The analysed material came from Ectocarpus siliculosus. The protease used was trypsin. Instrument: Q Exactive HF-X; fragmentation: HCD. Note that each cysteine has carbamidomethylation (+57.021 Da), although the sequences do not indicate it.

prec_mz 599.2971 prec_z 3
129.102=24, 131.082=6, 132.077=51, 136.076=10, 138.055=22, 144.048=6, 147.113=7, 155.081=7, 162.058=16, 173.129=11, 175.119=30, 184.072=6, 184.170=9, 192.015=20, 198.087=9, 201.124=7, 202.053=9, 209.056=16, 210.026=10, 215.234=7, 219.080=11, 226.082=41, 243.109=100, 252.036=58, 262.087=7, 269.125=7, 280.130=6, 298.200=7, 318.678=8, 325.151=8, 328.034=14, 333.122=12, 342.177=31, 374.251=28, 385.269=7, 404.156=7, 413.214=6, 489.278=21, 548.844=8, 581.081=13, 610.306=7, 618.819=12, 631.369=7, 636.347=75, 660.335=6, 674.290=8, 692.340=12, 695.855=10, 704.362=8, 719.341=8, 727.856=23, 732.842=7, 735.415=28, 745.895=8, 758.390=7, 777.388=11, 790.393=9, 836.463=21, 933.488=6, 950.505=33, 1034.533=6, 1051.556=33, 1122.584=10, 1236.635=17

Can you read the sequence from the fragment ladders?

Precursor m/z = 599.2971, charge = 3+, neutral mass = 1794.869 Da.

Here is the y series, read from the C-terminus and starting from water plus a proton (19.018):
y1 175.119: +156.101 = R
y3 374.251: +199.132 = a gap consistent with A + K
y4 489.278: +115.027 = D
y5 636.347: +147.069 = F
y6 735.415: +99.068 = V
y7 836.463: +101.048 = T
y8 950.505: +114.042 = N
y9 1051.556: +101.051 = T
y10 1122.584: +71.028 = A
y11 1236.635: +114.051 = N
The gap from the last y ion to the whole peptide (MH+) is 559.24, which corresponds to an unresolved gap

Stepping through the b ions from the N-terminus, beginning from a proton (1.007):
b2 243.109: +242.102 = a gap consistent with N + Q
b3 342.177: +99.068 = V
b4 413.214: +71.037 = A
b6 674.290: +261.076 = a gap consistent with C(+57.02) + T, or M(+15.99) + N

From b 413.214, y 1236.635 and the neutral mass: 147.04 = M(+15.99)

What the steps support is <gap 242.102>VAM(ox)NATNTVFD<gap 199.132>R; they leave the rest open.

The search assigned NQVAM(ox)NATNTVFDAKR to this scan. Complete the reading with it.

242.102 = NQ (calculated 242.102)
199.132 = AK (calculated 199.132)
Whole peptide: calculated 1794.868 Da, measured 1794.869.

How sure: 0.99
Fragment ions: 243.109 (b2) | 636.347 (y5) | 226.082 (b2-NH3) | 950.505 (y8) | 1051.556 (y9) | 342.177 (b3) | 175.119 (y1) | 374.251 (y3) | 735.415 (y6) | 727.856 (y13++) | 489.278 (y4) | 836.463 (y7) | 1236.635 (y11) | 333.122 (int AM(ox)N) | 692.340 (y12++) | 618.819 (y11++) | 219.080 (int AM(ox)) | 777.388 (y14++) | 173.129 (int TV-CO) | 1122.584 (y10) | 695.855 (y13-CH4SO++) | 719.341 (y13-NH3++) | 674.290 (b6) | 318.678 (y5++) | 325.151 (b3-NH3) | 262.087 (int M(ox)N) | 610.306 (y11-NH3++) | 201.124 (int TV) | 1034.533 (y9-NH3) | 660.335 (y12-CH4SO++) | 413.214 (b4)